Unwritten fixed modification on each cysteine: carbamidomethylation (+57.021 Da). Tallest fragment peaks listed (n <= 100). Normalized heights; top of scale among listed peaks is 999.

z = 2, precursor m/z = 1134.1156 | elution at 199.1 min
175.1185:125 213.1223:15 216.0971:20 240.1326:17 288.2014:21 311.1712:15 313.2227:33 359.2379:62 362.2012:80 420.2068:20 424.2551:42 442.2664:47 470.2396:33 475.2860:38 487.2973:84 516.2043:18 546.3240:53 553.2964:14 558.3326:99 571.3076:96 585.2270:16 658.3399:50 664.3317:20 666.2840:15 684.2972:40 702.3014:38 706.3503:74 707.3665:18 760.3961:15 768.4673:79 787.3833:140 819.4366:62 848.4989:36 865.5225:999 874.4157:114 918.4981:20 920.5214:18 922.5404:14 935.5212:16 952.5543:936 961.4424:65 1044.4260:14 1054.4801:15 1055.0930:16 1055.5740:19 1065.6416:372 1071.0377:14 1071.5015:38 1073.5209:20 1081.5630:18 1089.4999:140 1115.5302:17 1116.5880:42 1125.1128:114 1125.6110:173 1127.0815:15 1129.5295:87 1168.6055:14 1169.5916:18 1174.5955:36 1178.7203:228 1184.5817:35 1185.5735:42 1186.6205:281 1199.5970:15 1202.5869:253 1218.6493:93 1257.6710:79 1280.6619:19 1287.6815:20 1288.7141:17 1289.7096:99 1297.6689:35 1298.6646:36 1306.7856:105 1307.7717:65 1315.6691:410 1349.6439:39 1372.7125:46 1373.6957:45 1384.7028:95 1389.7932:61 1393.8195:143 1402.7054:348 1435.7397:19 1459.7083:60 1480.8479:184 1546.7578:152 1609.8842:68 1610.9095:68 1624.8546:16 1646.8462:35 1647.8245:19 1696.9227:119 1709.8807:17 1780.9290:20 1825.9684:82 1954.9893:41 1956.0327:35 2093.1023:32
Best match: KALEESESSQLISPPLAQAIR
Confidence: 99%
Modifications: none
Elemental formula: C98H167N27O34
Theoretical neutral mass: 2266.2169 Da
Precursor error: -0.1 ppm
Matched intensity: 74%
Species: Homo sapiens
Measured neutral mass: 2266.217 Da
Interpreted peaks: y1 = 175.12, int. SQ = 216.10, y2 = 288.20, b3 = 313.22, y3 = 359.24, b4-H2O = 424.26, b4 = 442.27, y4 = 487.30, b5-H2O = 553.30, y5 = 558.33, b5 = 571.31, b6 = 658.34, y7 = 768.47, b7 = 787.38, y8-NH3 = 848.50, y8 = 865.52, b8 = 874.42, y9-NH3 = 935.52, y9 = 952.55, b9 = 961.44, y10 = 1065.64, b10-H2O = 1071.50, b10 = 1089.50, precursor-H2O²⁺ = 1125.11, precursor-NH3²⁺ = 1125.61, a11 = 1174.60, y11 = 1178.72, b11-H2O = 1184.58, b11-NH3 = 1185.57, b11 = 1202.59, a12 = 1287.68, b12-H2O = 1297.67, b12-NH3 = 1298.66, y12 = 1306.79, b12 = 1315.67, b13-H2O = 1384.70, y13 = 1393.82, b13 = 1402.71, y14 = 1480.85, y15 = 1609.88, y16 = 1696.92, b16 = 1709.88, b17 = 1780.93, y17 = 1825.97, y18 = 1954.99, b20 = 2093.10

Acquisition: Material from Homo sapiens was analysed. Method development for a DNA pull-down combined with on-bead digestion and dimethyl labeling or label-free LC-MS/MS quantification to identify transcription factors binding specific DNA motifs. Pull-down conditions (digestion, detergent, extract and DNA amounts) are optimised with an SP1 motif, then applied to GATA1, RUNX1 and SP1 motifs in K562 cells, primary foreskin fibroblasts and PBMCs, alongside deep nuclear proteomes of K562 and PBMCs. The sample: strain: K562; treatment: none (nuclear proteome); extract: nuclear extract, FASP digest; method: label-free, SAX fractionation; fraction: SAX pH 11. Enzymatic digestion was performed using trypsin. Peptides were fragmented with HCD.